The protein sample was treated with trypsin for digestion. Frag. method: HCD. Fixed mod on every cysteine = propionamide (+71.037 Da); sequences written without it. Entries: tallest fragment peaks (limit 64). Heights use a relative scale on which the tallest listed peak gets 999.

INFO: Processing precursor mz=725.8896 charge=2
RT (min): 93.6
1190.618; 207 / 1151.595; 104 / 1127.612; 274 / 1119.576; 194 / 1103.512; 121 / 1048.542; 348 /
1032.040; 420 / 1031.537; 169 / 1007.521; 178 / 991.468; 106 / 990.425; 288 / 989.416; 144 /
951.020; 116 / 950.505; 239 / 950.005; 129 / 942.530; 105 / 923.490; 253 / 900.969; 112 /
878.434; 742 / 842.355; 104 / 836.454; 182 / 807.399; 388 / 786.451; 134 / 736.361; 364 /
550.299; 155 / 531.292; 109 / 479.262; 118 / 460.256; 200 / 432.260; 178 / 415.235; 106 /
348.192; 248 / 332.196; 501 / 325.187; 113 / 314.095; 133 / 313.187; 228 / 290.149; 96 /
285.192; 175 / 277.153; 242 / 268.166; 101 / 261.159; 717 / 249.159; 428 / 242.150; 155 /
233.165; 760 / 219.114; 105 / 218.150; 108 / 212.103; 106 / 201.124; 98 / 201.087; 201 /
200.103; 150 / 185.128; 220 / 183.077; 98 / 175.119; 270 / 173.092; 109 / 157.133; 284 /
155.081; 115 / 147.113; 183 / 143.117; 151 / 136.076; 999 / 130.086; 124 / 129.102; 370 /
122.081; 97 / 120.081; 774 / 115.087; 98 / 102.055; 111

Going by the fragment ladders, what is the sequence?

A neutral mass of 1449.765 Da follows from the precursor at m/z 725.8896 with charge 2+.

y series (read from the C-terminus; start 19.018, water plus a proton):
y1 147.113: +128.095 = K
y2 218.150: +71.037 = A
y4 479.262: +261.112 = tentatively F + N, order unknown
y5 550.299: +71.037 = A
y? 736.361: +186.062 = tentatively W, or A + D, or E + G, order unknown
y? 807.399: +71.038 = A
y? 878.434: +71.035 = A
y? 1048.542: +170.108 = tentatively A + V, or G + L/I, order unknown
y? 1119.576: +71.034 = A
y? 1190.618: +71.042 = A
Gap from the last y ion to MH+: 260.15 = tentatively F + L/I, order unknown

With a proton (1.007) as the starting point, the b ladder from the N-terminus reads:
b2 261.159: +260.152 = tentatively F + L/I, order unknown
b3 332.196: +71.037 = A
b? 460.256: +128.060 = tentatively Q, or A + G, order unknown

b 460.256 plus y 1048.542 differs from the neutral mass plus two protons by 57.02 = G
b 460.256 plus y 878.434 differs from the neutral mass plus two protons by 113.09 = L/I

Putting the steps together: <260.152>AAGLAA<186.062>A<261.112>AK. This is not a full sequence. L is written for L/I.

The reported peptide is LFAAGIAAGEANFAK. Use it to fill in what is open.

The gap of 260.152 is LF, calculated 260.152.
The gap of 186.062 is GE, calculated 186.064.
The gap of 261.112 is NF, calculated 261.111.
Whole peptide: calculated 1449.762 Da, measured 1449.765.

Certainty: 0.99
Fragment assignments: 147.113 = y1, 218.150 = y2, 479.262 = y4, 550.299 = y5, 736.361 = y7, 807.399 = y8, 878.434 = y9, 1048.542 = y11, 1119.576 = y12, 1190.618 = y13, 261.159 = b2, 332.196 = b3, 460.256 = b5, 129.102 = y1-H2O, 130.086 = y1-NH3, 201.124 = y2-NH3, 348.192 = y3-NH3, 233.165 = a2, 432.260 = a5, 157.133 = internal IA-CO, 173.092 = internal EA-CO, 183.077 = internal EA-H2O, 185.128 = internal IA, 200.103 = internal AAG, 201.087 = internal EA, 219.114 = internal FA, 242.150 = internal AGI, 290.149 = internal FAA, 313.187 = internal AAGI, 102.055 = Imm-E, 120.081 = Imm-F